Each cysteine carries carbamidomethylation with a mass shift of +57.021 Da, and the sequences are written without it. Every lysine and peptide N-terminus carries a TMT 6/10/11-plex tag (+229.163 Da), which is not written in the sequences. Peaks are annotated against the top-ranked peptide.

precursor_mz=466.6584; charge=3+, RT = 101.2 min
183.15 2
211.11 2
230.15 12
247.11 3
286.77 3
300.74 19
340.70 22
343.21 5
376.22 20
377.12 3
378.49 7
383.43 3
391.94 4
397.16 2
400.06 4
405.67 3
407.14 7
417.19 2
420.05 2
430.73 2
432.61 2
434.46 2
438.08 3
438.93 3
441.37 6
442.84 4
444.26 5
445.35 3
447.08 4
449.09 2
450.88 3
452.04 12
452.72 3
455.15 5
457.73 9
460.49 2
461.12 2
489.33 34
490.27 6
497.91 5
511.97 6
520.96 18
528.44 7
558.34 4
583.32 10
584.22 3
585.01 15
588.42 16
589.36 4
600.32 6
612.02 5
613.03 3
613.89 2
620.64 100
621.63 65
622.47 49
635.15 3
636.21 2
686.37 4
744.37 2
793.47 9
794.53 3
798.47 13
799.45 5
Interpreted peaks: 489.33 y2, 340.70 b4-NH3 2+ or b4-H2O 2+, 376.22 y1, 300.74 b3 2+, 588.42 y3, 798.47 y5, 583.32 b3-NH3, 793.47 b5-NH3, 528.44 y7 2+, 490.27 y2 isotope, 600.32 b3, 343.21 b1, 799.45 y5 isotope, 444.26 b2, 589.36 y3 isotope, 377.12 y1 isotope, 794.53 b5-NH3 isotope, 584.22 b3-NH3 isotope
Interpretation: LTRPLVLK [0.98]
Formula: C60[13C]8H122N14[15N]2O14
Calculated mass: 1396.9536 Da
Precursor mass error: -0.1 ppm
Bond coverage: 6 of 7
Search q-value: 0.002
Organism: Mus musculus
Observed mass: 1396.953 Da
Order not shown by the fragments: P4-L5

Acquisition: Source organism: Mus musculus. The proteins were cleaved with trypsin. Mass spectrometer: Orbitrap Fusion Lumos. Fragmentation method: CID. MS2 resolution: low (0.5 m/z tolerance).